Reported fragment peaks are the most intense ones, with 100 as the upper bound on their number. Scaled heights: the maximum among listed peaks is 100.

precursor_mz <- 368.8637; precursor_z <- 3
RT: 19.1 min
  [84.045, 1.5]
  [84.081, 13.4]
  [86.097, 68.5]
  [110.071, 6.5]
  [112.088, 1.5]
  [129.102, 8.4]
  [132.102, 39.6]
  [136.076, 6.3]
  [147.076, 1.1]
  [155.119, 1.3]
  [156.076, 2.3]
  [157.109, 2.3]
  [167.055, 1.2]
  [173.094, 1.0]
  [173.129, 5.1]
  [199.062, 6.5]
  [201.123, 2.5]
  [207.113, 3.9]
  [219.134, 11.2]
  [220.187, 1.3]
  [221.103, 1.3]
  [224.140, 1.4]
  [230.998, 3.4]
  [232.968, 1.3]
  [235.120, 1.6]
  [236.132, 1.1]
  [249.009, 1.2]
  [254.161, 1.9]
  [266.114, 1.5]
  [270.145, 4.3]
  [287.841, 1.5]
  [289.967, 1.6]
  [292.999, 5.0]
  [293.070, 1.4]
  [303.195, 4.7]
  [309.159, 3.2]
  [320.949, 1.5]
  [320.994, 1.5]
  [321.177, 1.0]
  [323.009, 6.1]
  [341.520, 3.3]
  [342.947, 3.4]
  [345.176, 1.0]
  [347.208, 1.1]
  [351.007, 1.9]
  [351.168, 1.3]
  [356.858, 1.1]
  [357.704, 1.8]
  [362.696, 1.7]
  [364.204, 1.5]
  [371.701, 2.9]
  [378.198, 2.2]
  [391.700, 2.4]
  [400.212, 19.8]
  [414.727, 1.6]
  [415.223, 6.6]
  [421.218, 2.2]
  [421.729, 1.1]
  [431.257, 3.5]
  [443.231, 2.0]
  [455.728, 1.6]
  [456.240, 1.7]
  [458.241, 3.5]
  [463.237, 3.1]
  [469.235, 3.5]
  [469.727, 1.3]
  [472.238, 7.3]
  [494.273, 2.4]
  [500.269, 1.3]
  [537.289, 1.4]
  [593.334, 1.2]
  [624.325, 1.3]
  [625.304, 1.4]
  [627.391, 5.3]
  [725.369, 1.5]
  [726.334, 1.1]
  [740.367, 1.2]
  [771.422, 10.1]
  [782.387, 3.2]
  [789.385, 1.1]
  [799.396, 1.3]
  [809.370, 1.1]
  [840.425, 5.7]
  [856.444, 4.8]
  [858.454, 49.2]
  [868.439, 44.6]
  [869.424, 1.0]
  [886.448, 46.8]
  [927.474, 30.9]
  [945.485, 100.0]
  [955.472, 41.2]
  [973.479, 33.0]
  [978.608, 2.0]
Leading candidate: RPRSGSTGSSL (firm, 99%)
Mods: none; Molecular formula: C43H77N17O17; Matched intensity: 67%; Cleavages seen: 6 of 10; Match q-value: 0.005; Organism: Homo sapiens; Neutral mass: 1103.569 Da
Annotation:
mz,ion
86.097,immonium L/I
112.088,immonium R-NH3
132.102,y1
201.123,y2-H2O
219.134,y2
254.161,b2
321.177,b6++
345.176,y4-H2O
362.696,b7-H2O++
371.701,b7++
391.700,b8-NH3++
400.212,b8++
537.289,b5-NH3
624.325,b6-NH3
725.369,b7-NH3
782.387,b8-NH3
858.454,a9
868.439,b9-H2O
869.424,b9-NH3
886.448,b9
945.485,a10
955.472,b10-H2O
973.479,b10

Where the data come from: The sample comes from Homo sapiens. Sample details: extract: MHC class I immunoprecipitated peptides. No digest: the peptides were measured without adding a protease. Mass spectrometer used: orbitrap.